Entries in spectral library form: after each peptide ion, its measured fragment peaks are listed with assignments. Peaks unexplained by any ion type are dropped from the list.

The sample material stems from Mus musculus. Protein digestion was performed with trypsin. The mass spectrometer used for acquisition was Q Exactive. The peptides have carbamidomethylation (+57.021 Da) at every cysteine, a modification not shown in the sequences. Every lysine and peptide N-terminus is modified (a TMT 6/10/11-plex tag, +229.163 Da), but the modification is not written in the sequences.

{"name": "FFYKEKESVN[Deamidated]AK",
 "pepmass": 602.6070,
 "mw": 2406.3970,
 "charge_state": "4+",
 "ms2": [[120.081, 7, "Imm-F"], [230.170, 95, "cleaved tag"], [376.277, 30, "y1+"], [377.238, 9, "b1+"], [447.314, 100, "y2+"], [524.307, 7, "b2+"], [553.996, 16, "b7+++"], [562.341, 24, "y3+"], [583.007, 12, "b8+++"], [583.340, 20, "b8+++ 13C"], [587.339, 8, "b5++"], [598.103, 10, "precursor-H2O++++"], [598.358, 11, "precursor-NH3++++"], [616.033, 13, "b9+++"], [617.873, 7, "y7++"], [654.372, 86, "b10+++"], [677.726, 6, "y11+++"], [678.063, 10, "y11+++ 13C"], [748.438, 7, "y5+"]]}
How sure: very strong, 99%

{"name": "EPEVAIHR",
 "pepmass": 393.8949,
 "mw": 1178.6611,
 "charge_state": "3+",
 "ms2": [[102.055, 11, "Imm-E"], [110.072, 56, "Imm-H"], [112.087, 9, "Imm-R-NH3"], [156.593, 5, "y2++"], [158.093, 9, "y1-NH3+"], [175.119, 54, "y1+"], [213.135, 6, "y3++"], [230.170, 100, "cleaved tag"], [251.151, 7, "IH internal"], [295.151, 11, "y2-NH3+"], [312.178, 25, "y2+"], [331.219, 14, "a1+"], [359.213, 58, "b1+"], [425.262, 32, "y3+"], [456.266, 21, "b2+"], [479.270, 5, "y4-NH3+"], [496.299, 53, "y4+"], [557.313, 23, "a3+"], [585.308, 75, "b3+"], [595.369, 10, "y5+"], [656.381, 6, "a4+"], [684.377, 14, "b4+"], [755.412, 5, "b5+"]]}
How sure: strong, 95%